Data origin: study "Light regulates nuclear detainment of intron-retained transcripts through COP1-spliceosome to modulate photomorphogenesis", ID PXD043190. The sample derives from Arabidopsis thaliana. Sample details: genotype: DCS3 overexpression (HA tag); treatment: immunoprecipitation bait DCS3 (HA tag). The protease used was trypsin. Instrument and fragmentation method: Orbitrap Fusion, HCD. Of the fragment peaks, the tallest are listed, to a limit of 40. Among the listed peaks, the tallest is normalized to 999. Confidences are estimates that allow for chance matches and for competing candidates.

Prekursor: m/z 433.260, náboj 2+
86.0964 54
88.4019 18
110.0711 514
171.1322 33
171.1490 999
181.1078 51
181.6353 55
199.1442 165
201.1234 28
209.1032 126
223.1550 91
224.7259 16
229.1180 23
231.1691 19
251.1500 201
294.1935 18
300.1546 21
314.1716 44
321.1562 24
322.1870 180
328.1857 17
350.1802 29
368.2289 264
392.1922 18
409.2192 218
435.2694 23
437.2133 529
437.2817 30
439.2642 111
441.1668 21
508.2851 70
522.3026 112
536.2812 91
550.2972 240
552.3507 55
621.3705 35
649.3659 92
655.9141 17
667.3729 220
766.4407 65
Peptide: VVDLAHLV 90% / VVDIAHLV 10%
The I/L forms fit the peaks equally well.
Mods: none; Molecular formula: C40H68N10O11; Intensity explained: 79%; Specificity: one end was not made by the enzyme; Order not shown by the fragments: L7-V8
Explained peaks under the best match: 171.1490 -> a2; 437.2133 -> int. DLAH; 110.0711 -> imm. H; 368.2289 -> y3; 667.3729 -> y6; 251.1500 -> int. HL; 322.1870 -> int. LAH; 199.1442 -> b2; 209.1032 -> int. AH; 439.2642 -> y4; 649.3659 -> y6-H2O; 223.1550 -> int. HL-CO; 766.4407 -> y7; 552.3507 -> y5; 86.0964 -> imm. L/I; 181.1078 -> int. AH-CO; 314.1716 -> b3; 201.1234 -> int. DL-CO; 229.1180 -> int. DL; 435.2694 -> int. LAHL; 300.1546 -> int. DLA; 231.1691 -> y2; 328.1857 -> int. VDL